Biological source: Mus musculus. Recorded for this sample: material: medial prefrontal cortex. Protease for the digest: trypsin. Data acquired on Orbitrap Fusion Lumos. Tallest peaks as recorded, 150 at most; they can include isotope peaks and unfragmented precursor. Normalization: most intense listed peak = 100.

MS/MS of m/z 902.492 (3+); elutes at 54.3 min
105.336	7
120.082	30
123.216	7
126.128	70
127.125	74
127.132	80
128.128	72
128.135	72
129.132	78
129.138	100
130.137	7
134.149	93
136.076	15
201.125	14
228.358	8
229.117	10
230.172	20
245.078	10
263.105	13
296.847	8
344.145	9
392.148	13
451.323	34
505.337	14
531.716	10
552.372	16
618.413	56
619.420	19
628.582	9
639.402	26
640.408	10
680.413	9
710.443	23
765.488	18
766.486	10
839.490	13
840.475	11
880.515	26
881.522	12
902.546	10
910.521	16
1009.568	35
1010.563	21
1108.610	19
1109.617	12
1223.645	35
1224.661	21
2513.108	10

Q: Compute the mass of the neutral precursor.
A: Computed: 2704.454 Da. Method: (m/z − 1.00728) × 3.

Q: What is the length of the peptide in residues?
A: It contains 20 residues.

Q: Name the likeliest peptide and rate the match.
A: [TMTpro]-SLIFDEVDLSDASVAEASTK[TMTpro]
Certainty: high, 99%

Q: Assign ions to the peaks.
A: 120.082 = immonium F, 126.128 = tag reporter, 127.125 = tag reporter, 127.132 = tag reporter, 128.128 = tag reporter, 128.135 = tag reporter, 129.132 = tag reporter, 129.138 = tag reporter, 130.137 = tag reporter, 134.149 = tag reporter, 201.125 = internal-LS, 245.078 = internal-DE, 263.105 = internal-FD, 344.145 = internal-DEV, 392.148 = internal-FDE, 451.323 = y1, 505.337 = b2, 552.372 = y2, 618.413 = b3, 619.420 = b3 isotope, 639.402 = y3, 640.408 = y3 isotope, 710.443 = y4, 765.488 = b4, 766.486 = b4 isotope, 839.490 = y5, 880.515 = b5, 881.522 = b5 isotope, 910.521 = y6, 1009.568 = b6, 1010.563 = b6 isotope, 1108.610 = b7, 1109.617 = b7 isotope, 1223.645 = b8

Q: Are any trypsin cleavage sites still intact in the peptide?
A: Count: 0.